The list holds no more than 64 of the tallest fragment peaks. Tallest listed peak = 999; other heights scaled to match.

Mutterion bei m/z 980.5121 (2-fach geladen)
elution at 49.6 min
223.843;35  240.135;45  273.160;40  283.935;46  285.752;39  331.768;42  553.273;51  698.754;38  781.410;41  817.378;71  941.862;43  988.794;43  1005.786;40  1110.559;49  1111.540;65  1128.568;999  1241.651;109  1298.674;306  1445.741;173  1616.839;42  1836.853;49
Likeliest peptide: VASSGLFGIPTLYTTYNR
Confidence: strong, 90%
Not ruled out: none in contention
Modifications: none
Monoisotopic mass: 1959.0102 Da
Error: -0.3 ppm
Matched intensity: 79%
Cleavages seen: 6 of 17
Protein's organism: Chlorobaculum tepidum
Precursor neutral mass: 1959.010 Da
Residues the ladder does not order: V1-L6, P10-L12, Y13-T14, T15-R18
Peak assignments:
223.843;35 [?]  240.135;45 [b3-H2O]  273.160;40 [?]  283.935;46 [?]  285.752;39 [?]  331.768;42 [?]  553.273;51 [y4]  698.754;38 [?]  781.410;41 [?]  817.378;71 [y6]  941.862;43 [?]  988.794;43 [?]  1005.786;40 [?]  1110.559;49 [y9-H2O]  1111.540;65 [y9-NH3]  1128.568;999 [y9]  1241.651;109 [y10]  1298.674;306 [y11]  1445.741;173 [y12]  1616.839;42 [?]  1836.853;49 [?]

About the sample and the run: Source organism: Chlorobaculum tepidum TLS. Sample details: material: extracellular sulfur globules; time: 20 hours post incubation. Proteolytic enzyme: trypsin. Fragmentation used: HCD.